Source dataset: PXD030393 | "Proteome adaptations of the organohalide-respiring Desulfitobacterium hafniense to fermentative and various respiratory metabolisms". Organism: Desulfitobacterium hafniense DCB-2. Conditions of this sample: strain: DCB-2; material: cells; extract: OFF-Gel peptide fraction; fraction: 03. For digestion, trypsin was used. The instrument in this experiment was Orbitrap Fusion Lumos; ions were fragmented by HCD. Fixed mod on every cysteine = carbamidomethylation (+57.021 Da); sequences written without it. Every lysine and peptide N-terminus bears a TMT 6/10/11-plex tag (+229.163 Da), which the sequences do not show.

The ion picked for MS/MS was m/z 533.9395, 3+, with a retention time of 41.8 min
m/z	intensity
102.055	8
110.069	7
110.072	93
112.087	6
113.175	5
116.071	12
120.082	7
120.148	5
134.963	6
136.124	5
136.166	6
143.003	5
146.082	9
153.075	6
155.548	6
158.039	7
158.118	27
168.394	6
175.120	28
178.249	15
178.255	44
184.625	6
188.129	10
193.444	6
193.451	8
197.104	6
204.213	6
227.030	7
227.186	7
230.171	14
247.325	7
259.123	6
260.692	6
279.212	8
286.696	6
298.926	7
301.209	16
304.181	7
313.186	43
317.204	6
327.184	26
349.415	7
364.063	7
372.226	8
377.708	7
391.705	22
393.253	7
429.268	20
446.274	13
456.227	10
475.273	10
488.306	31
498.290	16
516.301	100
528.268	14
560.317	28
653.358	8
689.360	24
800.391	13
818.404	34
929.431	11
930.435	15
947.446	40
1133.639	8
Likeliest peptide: AAGSHQ(deam)EENGTLR [99%]
PTMs: deamidation on Q6; Chemical formula: C62[13C]4H107N20[15N]O25; Theoretical neutral mass: 1598.7852 Da; Precursor mass error: +7.2 ppm; Backbone bonds with an ion: 9 of 12; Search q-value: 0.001; Species: Desulfitobacterium hafniense; Measured neutral mass: 1598.797 Da
Marked peaks:
516.301,b(4)
110.072,Imm-H
947.446,y(8)
818.404,y(7)
488.306,a(4)
175.120,y(1)
560.317,y(5)
327.184,b(5)++
689.360,y(6)
391.705,b(6)++
429.268,b(3)
498.290,b(4)-H2O
301.209,b(1)
230.171,intact tag
446.274,y(4)
800.391,y(7)-H2O
929.431,y(8)-H2O
456.227,b(7)++
653.358,b(5)
372.226,y(3)-NH3
102.055,Imm-E
112.087,Imm-R-NH3